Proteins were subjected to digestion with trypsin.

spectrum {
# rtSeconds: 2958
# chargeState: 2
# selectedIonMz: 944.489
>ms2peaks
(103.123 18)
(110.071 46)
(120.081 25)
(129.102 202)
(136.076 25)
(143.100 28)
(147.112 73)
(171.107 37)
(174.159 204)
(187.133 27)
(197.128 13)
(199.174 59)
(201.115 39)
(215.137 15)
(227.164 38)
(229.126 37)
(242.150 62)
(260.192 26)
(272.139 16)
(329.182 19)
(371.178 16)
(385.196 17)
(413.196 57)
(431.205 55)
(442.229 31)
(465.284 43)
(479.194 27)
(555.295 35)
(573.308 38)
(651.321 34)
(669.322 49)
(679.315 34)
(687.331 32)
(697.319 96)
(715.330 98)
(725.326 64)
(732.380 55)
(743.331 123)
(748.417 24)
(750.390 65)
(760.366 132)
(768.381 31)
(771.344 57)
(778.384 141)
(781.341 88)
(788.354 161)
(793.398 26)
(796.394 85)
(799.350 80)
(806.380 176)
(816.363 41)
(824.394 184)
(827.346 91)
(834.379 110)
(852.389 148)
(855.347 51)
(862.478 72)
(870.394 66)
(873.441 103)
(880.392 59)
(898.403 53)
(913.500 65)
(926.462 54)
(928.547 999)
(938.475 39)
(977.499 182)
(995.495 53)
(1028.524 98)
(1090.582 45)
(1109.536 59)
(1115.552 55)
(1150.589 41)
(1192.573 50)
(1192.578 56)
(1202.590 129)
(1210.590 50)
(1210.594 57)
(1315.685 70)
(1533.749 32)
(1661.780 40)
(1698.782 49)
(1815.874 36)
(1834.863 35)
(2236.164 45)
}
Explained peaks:
mz,ion
147.11,y1
1028.52,y9
1115.55,y10
1202.59,y11
1315.69,y12
1533.75,y14
242.15,b3
573.31,b6
129.10,y1-H2O
555.30,b6-H2O
Sequences that fit:
1) GLAISMISSPEDEQVLAK (prob. 90%)
Mods: none
Calculated monoisotopic mass: 1886.9659 Da
Cleavages seen: 7 of 17
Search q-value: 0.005